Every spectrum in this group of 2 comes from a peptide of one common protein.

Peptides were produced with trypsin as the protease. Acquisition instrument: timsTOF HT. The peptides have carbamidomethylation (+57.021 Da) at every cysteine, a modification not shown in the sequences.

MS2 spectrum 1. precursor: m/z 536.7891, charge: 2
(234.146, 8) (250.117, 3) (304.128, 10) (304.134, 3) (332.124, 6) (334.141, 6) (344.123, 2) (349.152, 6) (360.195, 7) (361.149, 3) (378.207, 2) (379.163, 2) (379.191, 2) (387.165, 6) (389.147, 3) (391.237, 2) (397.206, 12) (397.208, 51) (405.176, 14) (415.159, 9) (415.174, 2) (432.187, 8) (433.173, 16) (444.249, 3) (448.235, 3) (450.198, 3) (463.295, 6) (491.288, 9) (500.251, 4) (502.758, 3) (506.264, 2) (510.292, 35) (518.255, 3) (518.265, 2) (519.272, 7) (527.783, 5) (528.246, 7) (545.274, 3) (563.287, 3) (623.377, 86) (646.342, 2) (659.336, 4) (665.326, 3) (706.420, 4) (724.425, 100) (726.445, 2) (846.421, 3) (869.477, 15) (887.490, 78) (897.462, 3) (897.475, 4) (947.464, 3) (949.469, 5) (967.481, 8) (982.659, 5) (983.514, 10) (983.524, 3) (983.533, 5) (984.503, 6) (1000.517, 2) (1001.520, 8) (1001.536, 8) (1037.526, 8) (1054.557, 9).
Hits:
#1 ANYTLIYSK (very strong, 99%)
Ion assignments:
  234.15 y2
  397.21 y3
  510.29 y4
  623.38 y5
  724.43 y6
  887.49 y7
  444.25 y7++
  1001.54 y8
  349.15 b3
  450.20 b4
  563.29 b5
  706.42 y6-H2O
  869.48 y7-H2O
  983.52 y8-H2O
  984.50 y8-NH3
  332.12 b3-NH3
  432.19 b4-H2O
  433.17 b4-NH3
  545.27 b5-H2O
  659.34 b6-NH3
  527.78 precursor-H2O++
  361.15 int(NYT-H2O)
  379.16 int(NYT)
  491.29 int(YTLI)

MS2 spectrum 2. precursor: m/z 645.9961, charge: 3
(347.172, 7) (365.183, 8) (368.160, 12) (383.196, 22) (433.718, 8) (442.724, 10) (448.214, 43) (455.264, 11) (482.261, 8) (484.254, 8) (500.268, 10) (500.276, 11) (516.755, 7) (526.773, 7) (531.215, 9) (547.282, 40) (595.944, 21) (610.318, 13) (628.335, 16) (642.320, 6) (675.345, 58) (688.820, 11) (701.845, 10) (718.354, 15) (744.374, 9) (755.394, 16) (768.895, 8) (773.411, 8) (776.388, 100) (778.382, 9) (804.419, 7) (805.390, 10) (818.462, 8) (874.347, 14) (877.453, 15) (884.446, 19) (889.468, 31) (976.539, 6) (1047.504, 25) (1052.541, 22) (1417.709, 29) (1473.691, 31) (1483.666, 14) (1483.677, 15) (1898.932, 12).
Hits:
#1 EISAVQQQYITQVTGDR (very strong, 99%)
Ion assignments:
  347.17 y3
  448.21 y4
  547.28 y5
  675.35 y6
  776.39 y7
  889.47 y8
  1052.54 y9
  526.77 y9++
  500.27 b5
  628.34 b6
  884.45 b8
  1047.50 b9
  383.20 b4-H2O
  482.26 b5-H2O
  610.32 b6-H2O
  484.25 int(VQQQ)

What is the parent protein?
Uncharacterized protein (A0A6M4B9K2, Pseudomonas phage).

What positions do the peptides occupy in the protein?
EISAVQQQYITQVTGDR (405-421), ANYTLIYSK (453-461).

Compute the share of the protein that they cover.
covered=26; length=475 residues; coverage=5%